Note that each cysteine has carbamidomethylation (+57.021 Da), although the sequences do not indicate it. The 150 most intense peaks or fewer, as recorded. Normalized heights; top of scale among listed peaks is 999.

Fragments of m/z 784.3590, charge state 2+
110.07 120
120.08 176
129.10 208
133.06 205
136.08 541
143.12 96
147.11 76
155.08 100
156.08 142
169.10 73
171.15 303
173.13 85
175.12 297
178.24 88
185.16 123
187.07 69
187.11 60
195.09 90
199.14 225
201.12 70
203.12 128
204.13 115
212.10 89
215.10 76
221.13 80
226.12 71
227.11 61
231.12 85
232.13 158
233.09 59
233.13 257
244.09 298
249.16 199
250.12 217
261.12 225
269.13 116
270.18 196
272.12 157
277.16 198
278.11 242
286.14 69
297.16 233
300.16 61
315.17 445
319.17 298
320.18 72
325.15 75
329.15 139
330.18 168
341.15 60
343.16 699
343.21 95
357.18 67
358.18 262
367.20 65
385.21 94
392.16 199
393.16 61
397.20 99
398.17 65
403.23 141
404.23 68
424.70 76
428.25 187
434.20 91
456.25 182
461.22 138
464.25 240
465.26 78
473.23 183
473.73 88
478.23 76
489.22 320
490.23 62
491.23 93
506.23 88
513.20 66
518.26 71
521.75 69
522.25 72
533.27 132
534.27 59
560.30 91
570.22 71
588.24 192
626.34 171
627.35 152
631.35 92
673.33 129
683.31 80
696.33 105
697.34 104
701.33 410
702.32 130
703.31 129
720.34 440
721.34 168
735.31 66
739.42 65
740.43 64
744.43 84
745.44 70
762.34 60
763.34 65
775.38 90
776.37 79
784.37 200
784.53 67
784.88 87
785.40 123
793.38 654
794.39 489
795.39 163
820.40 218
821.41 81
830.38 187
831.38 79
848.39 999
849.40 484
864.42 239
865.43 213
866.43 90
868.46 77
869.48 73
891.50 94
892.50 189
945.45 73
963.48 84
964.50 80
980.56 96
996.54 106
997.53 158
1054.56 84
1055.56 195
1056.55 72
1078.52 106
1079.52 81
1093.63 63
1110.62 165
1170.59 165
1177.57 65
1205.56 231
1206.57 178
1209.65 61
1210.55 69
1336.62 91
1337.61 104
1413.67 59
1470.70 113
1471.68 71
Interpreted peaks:
  133.06 y(1) +N
  232.13 y(2) +V
  720.34 y(6)
  195.09 b(2) +HG
  588.24 b(5) +YTE
  701.33 b(6) +I
  848.39 b(7) +F
  424.70 b(7)^2
  945.45 b(8) +P
  473.23 b(8)^2
  521.75 b(9)^2 +P
  1205.56 b(10) +Y
  1336.62 b(11) +M
  215.10 y(2)-NH3
  703.31 y(6)-NH3
  830.38 b(7)-H2O
  673.33 a(6)
  820.40 a(7)
  1177.57 a(10)
  784.37 p^2
  489.22 PPYM internal
  110.07 imm(H)
  120.08 imm(F)
  136.08 imm(Y)
  473.73 b(8)^2 iso1
  522.25 b(9)^2 iso1
  721.34 y(6) iso1
  821.41 a(7) iso1
  831.38 b(7)-H2O iso1
  849.40 b(7) iso1
  1206.57 b(10) iso1
Likeliest peptide: HGYTEIFPPYMVN
Probability: 0.90
Next best: none
Modified residues: none
Molecular formula: C74H102N16O20S
Calculated mass: 1566.7177 Da
Matched intensity: 29%
Bonds covered: 9 of 12
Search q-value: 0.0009

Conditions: Source organism: Moorella thermoacetica ATCC 39073. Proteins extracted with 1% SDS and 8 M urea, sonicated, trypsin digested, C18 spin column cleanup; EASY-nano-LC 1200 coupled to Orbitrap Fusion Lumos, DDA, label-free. Conditions of this sample: strain: ATCC 39073. Proteins were cut into peptides with trypsin. The mass spectrometer used was Orbitrap Fusion Lumos, with HCD as the fragmentation method.